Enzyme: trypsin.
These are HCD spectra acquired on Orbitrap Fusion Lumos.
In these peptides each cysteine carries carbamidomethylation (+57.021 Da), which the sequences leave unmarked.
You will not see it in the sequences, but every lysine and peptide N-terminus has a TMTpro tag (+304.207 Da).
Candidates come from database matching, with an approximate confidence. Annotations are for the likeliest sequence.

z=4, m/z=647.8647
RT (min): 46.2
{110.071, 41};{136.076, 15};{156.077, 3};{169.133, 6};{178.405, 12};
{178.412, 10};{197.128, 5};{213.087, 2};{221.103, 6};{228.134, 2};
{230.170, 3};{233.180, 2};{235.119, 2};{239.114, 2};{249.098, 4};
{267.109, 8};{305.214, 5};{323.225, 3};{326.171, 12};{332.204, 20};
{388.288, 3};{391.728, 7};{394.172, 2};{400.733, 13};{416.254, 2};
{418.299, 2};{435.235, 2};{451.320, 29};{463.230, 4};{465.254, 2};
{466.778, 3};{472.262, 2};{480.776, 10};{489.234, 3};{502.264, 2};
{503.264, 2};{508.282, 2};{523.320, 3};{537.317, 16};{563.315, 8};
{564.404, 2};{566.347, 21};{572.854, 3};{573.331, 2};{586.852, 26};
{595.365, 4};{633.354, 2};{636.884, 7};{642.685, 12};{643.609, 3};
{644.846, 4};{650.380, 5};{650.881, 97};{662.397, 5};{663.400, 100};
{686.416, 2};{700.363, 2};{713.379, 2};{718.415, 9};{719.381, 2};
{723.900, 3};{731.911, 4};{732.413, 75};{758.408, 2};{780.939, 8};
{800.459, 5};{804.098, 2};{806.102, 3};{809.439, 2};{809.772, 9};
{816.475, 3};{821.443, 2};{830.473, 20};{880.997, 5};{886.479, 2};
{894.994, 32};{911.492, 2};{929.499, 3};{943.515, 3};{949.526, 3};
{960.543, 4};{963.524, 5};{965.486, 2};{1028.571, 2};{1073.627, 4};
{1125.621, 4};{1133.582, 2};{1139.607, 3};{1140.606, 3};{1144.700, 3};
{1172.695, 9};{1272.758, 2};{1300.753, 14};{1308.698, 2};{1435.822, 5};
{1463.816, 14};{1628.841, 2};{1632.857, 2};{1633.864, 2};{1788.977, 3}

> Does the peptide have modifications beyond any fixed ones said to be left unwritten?
Modifications to report: none.

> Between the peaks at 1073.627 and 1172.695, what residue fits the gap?
The gap comes to 99.068. The residue that fits is valine (V), residue mass 99.068.

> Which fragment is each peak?
451.320: y1, 566.347: y2, 663.400: y3, 332.204: y3²⁺, 800.459: y4, 400.733: y4²⁺, 929.499: y5, 465.254: y5²⁺, 1028.571: y6, 1125.621: y7, 563.315: y7²⁺, 644.846: y8²⁺, 758.408: y10²⁺, 416.254: b4²⁺, 960.543: b5, 480.776: b5²⁺, 1073.627: b6, 537.317: b6²⁺, 1172.695: b7, 586.852: b7²⁺, 1300.753: b8, 650.881: b8²⁺, 1463.816: b9, 732.413: b9²⁺, 780.939: b10²⁺, 830.473: b11²⁺, 1788.977: b12, 894.994: b12²⁺, 963.524: b13²⁺, 642.685: b13³⁺, 713.379: b15³⁺, 391.728: y4-H2O²⁺, 911.492: y5-H2O, 700.363: y9-NH3²⁺, 573.331: b2-NH3, 686.416: b3-NH3, 472.262: b5-NH3²⁺, 723.900: b9-NH3²⁺, 886.479: b12-NH3²⁺, 1144.700: a7, 1272.758: a8, 1435.822: a9, 643.609: parent-NH3⁴⁺, 169.133: internal PV-CO, 197.128: internal PV, 213.087: internal PD, 228.134: internal VQ, 235.119: internal HP, 239.114: internal EH-CO, 249.098: internal EH-H2O, 267.109: internal EH, 326.171: internal PVE, 463.230: internal PVEH, 489.234: internal YPVE, 110.071: imm H, 136.076: imm Y, 305.214: tag ion

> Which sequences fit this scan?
{"RELQELVQYPVEHPDK": "99%"}

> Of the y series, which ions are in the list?
y1, y2, y3, y4, y5, y6, y7, y8 and y10.

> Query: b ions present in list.
b4, b5, b6, b7, b8, b9, b10, b11, b12, b13 and b15.

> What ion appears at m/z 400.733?
m/z 400.733 corresponds to y4²⁺, i.e. the last 4 residues (HPDK), charge 2+.